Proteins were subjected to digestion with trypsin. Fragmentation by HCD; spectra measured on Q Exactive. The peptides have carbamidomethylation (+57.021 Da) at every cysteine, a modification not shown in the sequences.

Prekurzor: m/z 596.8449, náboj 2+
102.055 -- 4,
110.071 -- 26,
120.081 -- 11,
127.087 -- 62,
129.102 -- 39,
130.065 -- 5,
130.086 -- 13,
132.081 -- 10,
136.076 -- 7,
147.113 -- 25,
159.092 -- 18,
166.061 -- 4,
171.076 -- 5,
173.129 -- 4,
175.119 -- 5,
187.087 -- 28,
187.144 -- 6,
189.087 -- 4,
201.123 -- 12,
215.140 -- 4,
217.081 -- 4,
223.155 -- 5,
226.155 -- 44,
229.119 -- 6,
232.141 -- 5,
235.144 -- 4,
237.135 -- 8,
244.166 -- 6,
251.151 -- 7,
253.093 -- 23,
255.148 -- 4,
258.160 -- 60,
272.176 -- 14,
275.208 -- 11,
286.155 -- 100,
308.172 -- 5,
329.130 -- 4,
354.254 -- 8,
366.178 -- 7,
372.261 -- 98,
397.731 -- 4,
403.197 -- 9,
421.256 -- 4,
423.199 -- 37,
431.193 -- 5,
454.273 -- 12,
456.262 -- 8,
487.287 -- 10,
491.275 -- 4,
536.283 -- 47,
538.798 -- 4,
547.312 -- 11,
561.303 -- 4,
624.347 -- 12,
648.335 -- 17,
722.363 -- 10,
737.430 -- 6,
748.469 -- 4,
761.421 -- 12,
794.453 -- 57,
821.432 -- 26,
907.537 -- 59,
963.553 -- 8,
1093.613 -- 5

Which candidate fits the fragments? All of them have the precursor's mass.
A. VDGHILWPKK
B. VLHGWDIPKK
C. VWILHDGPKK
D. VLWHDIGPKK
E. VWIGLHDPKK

Candidate E, VWIGLHDPKK. For the b and y ions, the match counts are 6 for A, 6 for B, 11 for C, 8 for D and 15 for E.

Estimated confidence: 99%
Identified fragments: 147.113 = y1, 275.208 = y2, 372.261 = y3, 487.287 = y4, 624.347 = y5, 737.430 = y6, 794.453 = y7, 397.731 = y7^2, 907.537 = y8, 454.273 = y8^2, 1093.613 = y9, 547.312 = y9^2, 286.155 = b2, 456.262 = b4, 821.432 = b7, 129.102 = y1-H2O, 130.086 = y1-NH3, 538.798 = y9-NH3^2, 258.160 = a2, 223.155 = internal LH-CO, 226.155 = internal PK, 251.151 = internal LH, 253.093 = internal HD, 308.172 = internal GLH, 366.178 = internal LHD, 421.256 = internal IGLH, 423.199 = internal GLHD, 110.071 = Imm-H, 159.092 = Imm-W